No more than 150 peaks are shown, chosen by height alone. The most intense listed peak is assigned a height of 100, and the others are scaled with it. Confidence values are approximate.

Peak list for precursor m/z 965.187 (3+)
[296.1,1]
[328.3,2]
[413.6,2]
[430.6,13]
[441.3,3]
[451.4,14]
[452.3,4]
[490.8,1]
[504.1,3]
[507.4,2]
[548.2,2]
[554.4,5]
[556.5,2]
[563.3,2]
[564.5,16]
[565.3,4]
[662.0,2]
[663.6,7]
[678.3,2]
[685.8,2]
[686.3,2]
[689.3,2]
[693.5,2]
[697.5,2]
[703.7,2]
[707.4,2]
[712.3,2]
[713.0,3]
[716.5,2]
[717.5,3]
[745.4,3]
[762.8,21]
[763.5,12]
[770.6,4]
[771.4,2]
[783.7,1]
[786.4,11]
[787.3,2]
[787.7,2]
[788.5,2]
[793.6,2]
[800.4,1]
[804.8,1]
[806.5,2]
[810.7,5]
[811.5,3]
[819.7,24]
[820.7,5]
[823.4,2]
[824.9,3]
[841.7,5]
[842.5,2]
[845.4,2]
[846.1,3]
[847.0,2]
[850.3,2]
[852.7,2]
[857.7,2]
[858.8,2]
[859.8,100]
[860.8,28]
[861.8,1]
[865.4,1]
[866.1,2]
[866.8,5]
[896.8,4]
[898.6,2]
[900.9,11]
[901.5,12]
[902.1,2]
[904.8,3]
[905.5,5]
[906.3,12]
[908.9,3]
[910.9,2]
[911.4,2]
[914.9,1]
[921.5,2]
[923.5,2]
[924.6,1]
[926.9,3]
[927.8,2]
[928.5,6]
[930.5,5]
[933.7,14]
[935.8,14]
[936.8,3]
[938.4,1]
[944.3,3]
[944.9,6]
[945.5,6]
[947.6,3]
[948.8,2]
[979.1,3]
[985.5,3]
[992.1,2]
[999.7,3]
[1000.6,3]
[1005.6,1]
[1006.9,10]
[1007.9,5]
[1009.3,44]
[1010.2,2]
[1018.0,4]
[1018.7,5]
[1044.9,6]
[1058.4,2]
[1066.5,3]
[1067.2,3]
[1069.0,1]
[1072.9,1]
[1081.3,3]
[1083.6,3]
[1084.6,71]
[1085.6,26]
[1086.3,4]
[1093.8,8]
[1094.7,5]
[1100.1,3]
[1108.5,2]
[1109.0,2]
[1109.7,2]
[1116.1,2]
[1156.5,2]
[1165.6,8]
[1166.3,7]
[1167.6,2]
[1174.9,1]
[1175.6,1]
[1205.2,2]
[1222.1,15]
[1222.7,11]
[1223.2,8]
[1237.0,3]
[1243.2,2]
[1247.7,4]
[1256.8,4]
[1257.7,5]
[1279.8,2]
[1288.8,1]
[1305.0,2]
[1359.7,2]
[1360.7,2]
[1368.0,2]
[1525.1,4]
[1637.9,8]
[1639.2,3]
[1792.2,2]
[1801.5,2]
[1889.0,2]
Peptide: (tmtpro)-SDGNSYGVPDDLLYSFPVVIK(tmtpro), probability 0.99
Chemical formula: C121[13C]14H207N25[15N]4O40
Calculated mass: 2892.5406 Da
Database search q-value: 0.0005
Source protein: Malate dehydrogenase, cytoplasmic (Mdh1, P14152)
Position in protein: 273-293
Peptide ends: one end was not made by the enzyme
Residues the ladder does not order: S1-Y6, G7-V8, P9-L13
Fragment annotation: 430.6 (y5++), 451.4 (y1), 452.3 (y1 iso1), 564.5 (y2), 565.3 (y2 iso1), 663.6 (y3), 697.5 (b11-H2O++), 762.8 (y4), 819.7 (b13++), 841.7 (y5-H2O), 859.8 (y5), 860.8 (y5 iso1), 900.9 (b14++), 928.5 (b6), 935.8 (b15-H2O++), 1006.9 (y6), 1007.9 (y6 iso1), 1009.3 (b16-H2O++), 1084.6 (b8), 1085.6 (b8 iso1), 1093.8 (y7), 1094.7 (y7 iso1), 1222.1 (b20++), 1256.8 (y8), 1637.9 (b13)

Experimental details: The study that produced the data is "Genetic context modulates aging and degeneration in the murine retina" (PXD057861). Taxon: Mus musculus. Proteolysis: trypsin. Instrument and fragmentation method: Orbitrap Eclipse, CID. Fragment masses are of low resolution, good to about 0.5 m/z.